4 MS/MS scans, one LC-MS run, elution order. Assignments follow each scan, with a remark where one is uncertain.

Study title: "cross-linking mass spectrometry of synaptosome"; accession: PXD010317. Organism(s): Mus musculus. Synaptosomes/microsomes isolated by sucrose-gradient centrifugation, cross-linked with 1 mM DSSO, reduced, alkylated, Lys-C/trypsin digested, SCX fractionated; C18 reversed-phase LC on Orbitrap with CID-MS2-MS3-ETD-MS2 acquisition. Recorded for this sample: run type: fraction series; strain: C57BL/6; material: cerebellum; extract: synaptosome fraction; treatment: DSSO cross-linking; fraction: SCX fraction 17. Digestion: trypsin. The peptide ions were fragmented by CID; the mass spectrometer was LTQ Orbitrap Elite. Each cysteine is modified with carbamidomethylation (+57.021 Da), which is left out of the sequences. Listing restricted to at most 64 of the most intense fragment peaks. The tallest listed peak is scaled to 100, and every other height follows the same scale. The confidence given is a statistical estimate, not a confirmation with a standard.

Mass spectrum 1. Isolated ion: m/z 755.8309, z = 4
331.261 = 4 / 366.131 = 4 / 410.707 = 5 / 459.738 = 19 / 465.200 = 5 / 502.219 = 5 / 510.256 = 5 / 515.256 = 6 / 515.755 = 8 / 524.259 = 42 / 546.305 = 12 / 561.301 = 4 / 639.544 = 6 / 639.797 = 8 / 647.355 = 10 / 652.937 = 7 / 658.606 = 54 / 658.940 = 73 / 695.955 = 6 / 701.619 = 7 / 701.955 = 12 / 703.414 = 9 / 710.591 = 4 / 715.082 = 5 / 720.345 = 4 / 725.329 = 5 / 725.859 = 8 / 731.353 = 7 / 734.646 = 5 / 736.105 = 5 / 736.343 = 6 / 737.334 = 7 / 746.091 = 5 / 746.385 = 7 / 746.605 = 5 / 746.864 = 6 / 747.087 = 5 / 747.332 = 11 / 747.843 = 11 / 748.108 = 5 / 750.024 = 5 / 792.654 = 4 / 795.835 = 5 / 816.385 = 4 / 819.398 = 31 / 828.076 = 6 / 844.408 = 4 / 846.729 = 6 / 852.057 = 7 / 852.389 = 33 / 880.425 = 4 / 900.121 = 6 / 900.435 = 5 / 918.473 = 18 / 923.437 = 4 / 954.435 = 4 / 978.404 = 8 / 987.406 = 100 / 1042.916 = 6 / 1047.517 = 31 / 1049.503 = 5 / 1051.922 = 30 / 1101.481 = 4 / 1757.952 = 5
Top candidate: REFITGDVEPTDAESAWHSENEEEDK
Estimated confidence: uncertain
Not ruled out: none found
Fragment annotation:
b8++	459.738
y4-H2O	502.219
b9-H2O++	515.256
b9-NH3++	515.755
b9++	524.259
b4	546.305
b5	647.355
y17+++	658.606
y17+++ M+1	658.940
y18+++	701.619
y18+++ M+1	701.955
y19+++	734.646
b7	819.398
b8	918.473
y17-H2O++	978.404
y17++	987.406
y18-H2O++	1042.916
b9	1047.517
y18++	1051.922

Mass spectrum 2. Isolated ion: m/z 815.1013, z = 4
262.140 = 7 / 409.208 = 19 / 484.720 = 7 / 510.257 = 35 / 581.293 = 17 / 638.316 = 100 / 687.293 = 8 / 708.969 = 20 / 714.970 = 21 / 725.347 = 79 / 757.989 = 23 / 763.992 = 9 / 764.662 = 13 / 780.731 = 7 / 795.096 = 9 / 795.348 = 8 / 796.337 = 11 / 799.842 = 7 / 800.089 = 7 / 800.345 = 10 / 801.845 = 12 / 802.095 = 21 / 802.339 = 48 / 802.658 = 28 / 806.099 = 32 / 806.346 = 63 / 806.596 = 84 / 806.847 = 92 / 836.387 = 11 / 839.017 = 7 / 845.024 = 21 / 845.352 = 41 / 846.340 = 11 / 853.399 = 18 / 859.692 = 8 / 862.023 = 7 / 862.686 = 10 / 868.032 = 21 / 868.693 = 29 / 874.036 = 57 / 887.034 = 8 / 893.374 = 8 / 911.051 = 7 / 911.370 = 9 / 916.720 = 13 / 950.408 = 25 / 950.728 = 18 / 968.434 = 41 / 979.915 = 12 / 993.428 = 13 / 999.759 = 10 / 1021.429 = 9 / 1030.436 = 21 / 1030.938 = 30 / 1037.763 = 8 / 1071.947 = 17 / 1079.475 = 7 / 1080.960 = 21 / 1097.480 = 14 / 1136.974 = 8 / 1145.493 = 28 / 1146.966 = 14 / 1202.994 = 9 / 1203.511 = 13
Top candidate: M(+15.99)TVAHM(+15.99)WFDNQIHEADTTEDQSGATFDK
Estimated confidence: favoured
Not ruled out: MTVAHM(+15.99)W(+15.99)FDNQIHEADTTEDQSGATFDK (outside chance)
Localization is not certain.
Fragment annotation, taking the likeliest candidate:
y2	262.140
y3	409.208
y9++	484.720
y4	510.257
y5	581.293
y6	638.316
b17+++	687.293
y7	725.347
b19+++	763.992
b20+++	802.339
y8-NH3	836.387
b21+++	845.024
b21+++ M+1	845.352
y8	853.399
b22+++	874.036
b24+++	916.720
b25+++	950.408
y9	968.434
b16++	979.915
b17-H2O++	1021.429
b17++	1030.436
b17++ M+1	1030.938
b27+++	1037.763
b18-H2O++	1071.947
y10-H2O	1079.475
b18++	1080.960
y10	1097.480
b19-NH3++	1136.974
b19++	1145.493
b20++	1202.994

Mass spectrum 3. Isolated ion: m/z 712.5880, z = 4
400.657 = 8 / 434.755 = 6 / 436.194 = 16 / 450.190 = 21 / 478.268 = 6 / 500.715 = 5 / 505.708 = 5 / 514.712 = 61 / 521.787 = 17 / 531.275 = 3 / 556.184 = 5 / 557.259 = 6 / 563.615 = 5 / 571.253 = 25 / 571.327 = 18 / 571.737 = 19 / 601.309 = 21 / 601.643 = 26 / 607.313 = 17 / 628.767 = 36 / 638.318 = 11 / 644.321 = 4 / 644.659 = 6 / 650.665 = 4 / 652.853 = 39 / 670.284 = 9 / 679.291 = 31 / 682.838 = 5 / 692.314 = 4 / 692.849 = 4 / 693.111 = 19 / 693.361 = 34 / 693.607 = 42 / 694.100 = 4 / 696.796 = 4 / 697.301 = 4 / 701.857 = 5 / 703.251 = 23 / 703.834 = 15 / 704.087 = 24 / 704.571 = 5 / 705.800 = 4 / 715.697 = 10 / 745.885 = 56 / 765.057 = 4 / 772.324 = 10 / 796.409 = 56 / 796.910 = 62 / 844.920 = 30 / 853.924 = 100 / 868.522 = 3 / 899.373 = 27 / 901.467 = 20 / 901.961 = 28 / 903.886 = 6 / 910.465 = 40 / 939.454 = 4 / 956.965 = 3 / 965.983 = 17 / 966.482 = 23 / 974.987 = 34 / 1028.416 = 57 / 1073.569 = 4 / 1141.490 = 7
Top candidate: CEEHFPVEIDTADYVSSGPSIRNPK
Estimated confidence: secure
Not ruled out: none found
Formula: C123H187N33O43S
Fragment annotation:
b6++	400.657
y8++	434.755
b7++	450.190
y9++	478.268
b8-H2O++	505.708
b8++	514.712
y10++	521.787
y15+++	531.275
b4	556.184
b9++	571.253
y11++	571.327
y17+++	607.313
b10++	628.767
y12++	652.853
b11-H2O++	670.284
b11++	679.291
y13-NH3++	701.857
b5	703.251
b12-H2O++	705.800
y20+++	715.697
y14++	745.885
b13++	772.324
y15++	796.409
y15++ M+1	796.910
y16-H2O++	844.920
y16++	853.924
b7	899.373
y17-H2O++	901.467
y17-H2O++ M+1	901.961
y17++	910.465
y18-H2O++	965.983
y18-NH3++	966.482
y18++	974.987
b8	1028.416
b9	1141.490

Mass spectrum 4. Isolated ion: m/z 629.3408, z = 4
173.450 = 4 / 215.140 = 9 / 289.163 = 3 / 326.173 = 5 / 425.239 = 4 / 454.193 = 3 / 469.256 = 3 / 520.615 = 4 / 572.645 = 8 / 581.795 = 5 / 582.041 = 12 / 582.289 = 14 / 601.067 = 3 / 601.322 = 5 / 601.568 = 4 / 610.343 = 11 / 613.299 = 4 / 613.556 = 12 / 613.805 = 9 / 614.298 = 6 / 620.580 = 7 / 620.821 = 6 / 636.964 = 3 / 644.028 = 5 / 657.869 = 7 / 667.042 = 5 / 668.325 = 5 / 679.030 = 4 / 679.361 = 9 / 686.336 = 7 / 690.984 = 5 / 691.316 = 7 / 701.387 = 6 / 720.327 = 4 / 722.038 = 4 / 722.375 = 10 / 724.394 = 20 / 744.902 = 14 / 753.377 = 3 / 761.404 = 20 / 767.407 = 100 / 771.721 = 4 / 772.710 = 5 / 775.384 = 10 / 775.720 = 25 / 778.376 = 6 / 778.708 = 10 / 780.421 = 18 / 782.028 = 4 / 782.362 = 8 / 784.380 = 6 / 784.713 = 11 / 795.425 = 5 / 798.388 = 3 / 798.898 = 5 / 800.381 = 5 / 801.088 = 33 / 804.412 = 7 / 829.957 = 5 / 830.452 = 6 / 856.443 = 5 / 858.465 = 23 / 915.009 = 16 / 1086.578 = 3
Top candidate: ITEGDAVIGVASSGLHSNGFSLVRK
Estimated confidence: probable
Not ruled out: none found
Formula: C109H180N32O36
Fragment annotation:
b2	215.140
b3-H2O	326.173
y15+++	520.615
y17+++	572.645
y24++++	601.067
y24++++ M+1	601.322
y24++++ M+2	601.568
y18+++	610.343
y12++	657.869
y20+++	667.042
b7-H2O	668.325
b7	686.336
y13++	701.387
y22+++	724.394
y14++	744.902
y23+++	767.407
y15++	780.421
y24+++	801.088
y16++	829.957
y16++ M+1	830.452
b9	856.443
y17++	858.465
y18++	915.009